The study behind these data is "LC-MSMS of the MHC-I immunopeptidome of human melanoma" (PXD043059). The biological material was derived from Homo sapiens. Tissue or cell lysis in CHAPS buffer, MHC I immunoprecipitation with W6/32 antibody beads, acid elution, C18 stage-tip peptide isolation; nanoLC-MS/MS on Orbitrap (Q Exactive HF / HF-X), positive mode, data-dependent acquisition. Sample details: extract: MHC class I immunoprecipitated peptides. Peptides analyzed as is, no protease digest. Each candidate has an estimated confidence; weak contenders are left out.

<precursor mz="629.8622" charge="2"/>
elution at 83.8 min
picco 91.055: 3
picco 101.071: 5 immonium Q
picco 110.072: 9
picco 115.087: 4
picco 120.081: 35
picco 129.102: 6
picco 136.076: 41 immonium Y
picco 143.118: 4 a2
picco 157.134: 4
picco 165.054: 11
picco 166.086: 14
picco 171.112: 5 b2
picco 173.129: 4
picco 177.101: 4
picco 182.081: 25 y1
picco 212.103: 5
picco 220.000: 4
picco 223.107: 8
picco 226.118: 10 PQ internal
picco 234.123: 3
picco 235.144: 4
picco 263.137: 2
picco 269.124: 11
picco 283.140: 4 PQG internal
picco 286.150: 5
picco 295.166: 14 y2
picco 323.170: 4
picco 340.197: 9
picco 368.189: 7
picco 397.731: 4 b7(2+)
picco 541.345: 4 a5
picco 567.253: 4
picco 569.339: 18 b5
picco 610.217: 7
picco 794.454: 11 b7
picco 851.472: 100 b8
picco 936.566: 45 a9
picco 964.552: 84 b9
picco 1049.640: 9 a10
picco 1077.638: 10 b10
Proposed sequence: AVRLEPQGLLY
Reliability: firm
Modified residues: none
Molecular formula: C58H95N15O16
Intensity explained: 70%
Neutral mass: 1257.710 Da
Residues whose order the peaks leave open: A1-V2, R3-E5, P6-Q7